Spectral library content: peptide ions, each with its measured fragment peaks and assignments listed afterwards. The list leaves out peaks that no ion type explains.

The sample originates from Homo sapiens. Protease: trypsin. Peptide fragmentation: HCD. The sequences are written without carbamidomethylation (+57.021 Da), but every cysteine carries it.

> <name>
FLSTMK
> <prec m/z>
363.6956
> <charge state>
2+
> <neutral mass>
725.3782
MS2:
120.081;100 "imm(F)"
129.102;10 "y1-H2O"
130.086;5 "y1-NH3"
147.112;14 "y1"
173.128;4 "internal LS-CO"
189.087;4 "internal ST"
201.123;1 "internal LS"
233.164;54 "a2"
260.142;3 "y2-H2O"
261.160;7 "b2"
278.153;20 "y2"
284.160;4 "internal LST-H2O"
302.170;2 "internal LST"
354.690;1 "p-H2O++"
361.190;1 "y3-H2O"
379.201;7 "y3"
448.220;6 "y4-H2O"
466.232;68 "y4"
561.306;5 "y5-H2O"
579.316;30 "y5"
Confidence in the match: 0.99

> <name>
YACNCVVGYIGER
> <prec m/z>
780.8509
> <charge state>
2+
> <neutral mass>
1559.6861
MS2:
133.043;43 "imm(C(cam))"
136.075;59 "imm(Y)"
175.118;15 "y1"
207.112;24 "a2"
235.108;25 "b2"
260.106;13 "internal CV"
275.081;26 "internal CN"
344.156;6 "y3-NH3"
361.181;37 "y3"
395.135;19 "b3"
435.109;18 "internal CNC"
474.264;27 "y4"
509.178;8 "b4"
637.330;15 "y5"
694.348;100 "y6"
793.417;99 "y7"
892.484;52 "y8"
1052.518;38 "y9"
1166.553;38 "y10"
Confidence in the match: 0.99

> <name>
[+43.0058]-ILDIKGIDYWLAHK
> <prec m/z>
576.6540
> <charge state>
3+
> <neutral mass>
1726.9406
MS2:
110.071;12 "imm(H)"
129.102;100 "a1"
130.086;3 "y1-NH3"
136.076;15 "imm(Y)"
147.112;6 "y1"
157.097;21 "b1"
159.091;13 "imm(W)"
201.123;5 "internal LD-CO"
209.103;6 "internal AH"
229.118;4 "internal LD"
242.185;5 "a2"
266.161;6 "y2-H2O"
284.171;10 "y2"
355.205;8 "y3"
385.207;2 "b3"
409.219;2 "y6++"
414.232;4 "internal DIKG"
468.293;11 "y4"
615.832;12 "y10++"
654.371;9 "y5"
672.376;9 "y11++"
721.377;2 "y12-NH3++"
729.889;13 "y12++"
777.418;2 "y13-H2O++"
777.912;4 "y13-NH3++"
779.463;2 "b7-NH3"
786.433;19 "y13++"
817.429;7 "y6"
911.505;5 "b8"
932.453;6 "y7"
1045.542;2 "y8"
1102.563;16 "y9"
1230.653;2 "y10"
Confidence in the match: 0.99

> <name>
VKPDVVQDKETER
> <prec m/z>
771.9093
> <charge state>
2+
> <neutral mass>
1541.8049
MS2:
129.112;1 "imm(R)"
175.119;3 "y1"
213.086;6 "internal PD"
228.170;4 "b2"
312.155;8 "internal PDV"
405.209;3 "y3"
411.224;2 "internal PDVV"
440.251;1 "b4"
534.251;1 "y4"
552.289;10 "y9++"
609.802;1 "y10++"
649.317;2 "y11-H2O++"
649.819;3 "y11-NH3++"
658.327;100 "y11++"
662.344;6 "y5"
713.858;1 "y12-NH3++"
722.376;8 "y12++"
763.404;1 "p-NH3++"
777.370;5 "y6"
905.433;9 "y7"
1004.496;8 "y8"
1103.576;5 "y9"
1218.584;2 "y10"
1315.646;23 "y11"
Confidence in the match: 0.99

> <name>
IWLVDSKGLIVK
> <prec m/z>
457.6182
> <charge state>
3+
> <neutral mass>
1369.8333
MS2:
129.102;72 "y1-H2O"
130.086;30 "y1-NH3"
147.112;34 "y1"
159.091;56 "imm(W)"
246.181;28 "y2"
272.175;100 "a2"
284.195;18 "internal GLI"
300.169;61 "b2"
372.751;29 "y7++"
430.265;9 "y8++"
479.797;24 "y9++"
529.369;30 "y5"
536.339;39 "y10++"
620.863;6 "y11-NH3++"
629.380;18 "y11++"
744.494;17 "y7"
859.520;50 "y8"
958.585;38 "y9"
Confidence in the match: 0.99